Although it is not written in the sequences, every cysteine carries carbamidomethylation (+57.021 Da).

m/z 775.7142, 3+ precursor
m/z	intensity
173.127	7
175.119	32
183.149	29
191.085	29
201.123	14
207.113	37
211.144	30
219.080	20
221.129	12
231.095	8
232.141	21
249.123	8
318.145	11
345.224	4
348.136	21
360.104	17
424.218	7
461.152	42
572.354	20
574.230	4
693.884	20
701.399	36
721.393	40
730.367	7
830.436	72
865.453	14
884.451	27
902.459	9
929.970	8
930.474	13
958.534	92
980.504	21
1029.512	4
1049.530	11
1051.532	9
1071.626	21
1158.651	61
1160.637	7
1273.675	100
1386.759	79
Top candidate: MSFTEDDIIDSIKEENLIGR
Probability: 99%
Molecular formula: C99H161N25O37S
Neutral mass: 2324.121 Da
Ion assignments: 1273.675 [y11], 958.534 [y8], 1386.759 [y12], 830.436 [y7], 1158.651 [y10], 461.152 [int(TEDD)], 701.399 [y6], 175.119 [y1], 191.085 [a2], 980.504 [y17^2], 1071.626 [y9], 348.136 [b3-H2O], 232.141 [y2], 219.080 [b2], 693.884 [y12^2], 572.354 [y5], 360.104 [int(EDD)], 201.123 [int(SI)], 865.453 [y15^2], 930.474 [y16^2 M+1], 221.129 [int(FT-CO)], 249.123 [int(FT)], 929.970 [y16^2], 173.127 [int(SI-CO)], 345.224 [y3]

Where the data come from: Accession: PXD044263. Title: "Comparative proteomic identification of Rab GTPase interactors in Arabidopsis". Organism: Arabidopsis thaliana. Sample details: strain: Col-0; material: roots; treatment: naphthyl acetic acid; dose: 5 µM; time: 3 days after treatment (17 days growth); medium: 0.3x Murashige and Skoog, 1% sucrose, liquid; extract: anti-GFP co-immunoprecipitation of crosslinked microsomes. Protease used: trypsin. Tandem mass spectra were obtained on Q Exactive.